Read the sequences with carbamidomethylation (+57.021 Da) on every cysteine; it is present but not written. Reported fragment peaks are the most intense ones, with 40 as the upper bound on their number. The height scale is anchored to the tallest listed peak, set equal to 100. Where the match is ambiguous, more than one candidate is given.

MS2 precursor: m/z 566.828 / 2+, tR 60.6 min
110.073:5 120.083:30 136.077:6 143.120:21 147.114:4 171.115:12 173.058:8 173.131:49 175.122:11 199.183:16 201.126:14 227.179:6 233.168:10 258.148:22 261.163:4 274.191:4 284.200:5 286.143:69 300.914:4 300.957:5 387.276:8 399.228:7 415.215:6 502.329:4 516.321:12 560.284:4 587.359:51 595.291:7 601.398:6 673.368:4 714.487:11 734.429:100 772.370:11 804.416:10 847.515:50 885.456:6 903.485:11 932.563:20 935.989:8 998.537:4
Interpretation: DGLLFAEIVR, probability 99%
Chemical formula: C52H85N13O15 | Share of listed intensity explained: 69% | Cleavages seen: 8 of 9 | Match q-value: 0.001 | Source protein: ABC transporter ATP-binding protein (RAK27_15775, A0AAW9K2M1) | Position in protein: 219-228 | Taxon: Carnobacterium maltaromaticum | Neutral mass: 1131.641 Da
Ion assignments: 120.083 immonium F; 143.120 internal GL-CO; 171.115 internal GL; 173.058 b2; 175.122 y1; 199.183 internal LL-CO; 227.179 internal LL; 233.168 internal LF-CO; 258.148 a3; 261.163 internal LF; 274.191 y2; 284.200 internal GLL; 286.143 b3; 387.276 y3; 399.228 b4; 516.321 y4; 587.359 y5; 734.429 y6; 847.515 y7
Looks chimeric with: SLSMLVEIIK, 2+, precursor 566.84. Ions: 147.114 y1; 201.126 b2; 502.329 y4; 601.398 y5; 714.487 y6; 932.563 y8

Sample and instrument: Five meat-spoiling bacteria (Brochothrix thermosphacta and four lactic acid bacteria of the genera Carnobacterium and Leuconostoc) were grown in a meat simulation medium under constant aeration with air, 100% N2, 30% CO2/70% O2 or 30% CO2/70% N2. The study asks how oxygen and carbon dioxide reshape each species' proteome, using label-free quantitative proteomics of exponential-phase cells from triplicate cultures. Sample details: material: bacterial cells; medium: meat simulation medium; time: exponential growth phase. Protein digestion was performed with trypsin. Tandem mass spectra were obtained on Q Exactive HF-X by means of HCD fragmentation.